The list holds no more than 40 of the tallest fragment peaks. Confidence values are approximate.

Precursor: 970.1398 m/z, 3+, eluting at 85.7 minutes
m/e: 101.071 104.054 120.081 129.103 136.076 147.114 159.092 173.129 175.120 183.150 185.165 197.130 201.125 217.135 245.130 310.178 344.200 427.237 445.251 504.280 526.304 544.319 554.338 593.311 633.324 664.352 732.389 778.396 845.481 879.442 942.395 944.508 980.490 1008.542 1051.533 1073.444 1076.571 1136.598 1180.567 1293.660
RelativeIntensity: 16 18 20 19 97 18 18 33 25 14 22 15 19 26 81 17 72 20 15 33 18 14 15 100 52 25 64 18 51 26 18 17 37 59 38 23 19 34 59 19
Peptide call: VLPVM(ox)GSMIANDYDSYQYLVESIER, toss-up; or VLPVMGSM(ox)IANDYDSYQYLVESIER, toss-up
Organism: Saccharomyces cerevisiae | Neutral mass: 2907.398 Da
Peak annotations (top candidate): y1 175.120 | y4 504.280 | y5 633.324 | y6 732.389 | y7 845.481 | y8 1008.542 | y9 1136.598 | b9 944.508 | a2 185.165 | immonium Q 101.071 | immonium M 104.054 | immonium Y 136.076

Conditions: The sample material stems from Saccharomyces cerevisiae. The sample: material: mitochondria; genotype: wild type; method: Orbitrap Exploris 480, DDA positive mode. Protease: trypsin. The method of fragmentation was HCD.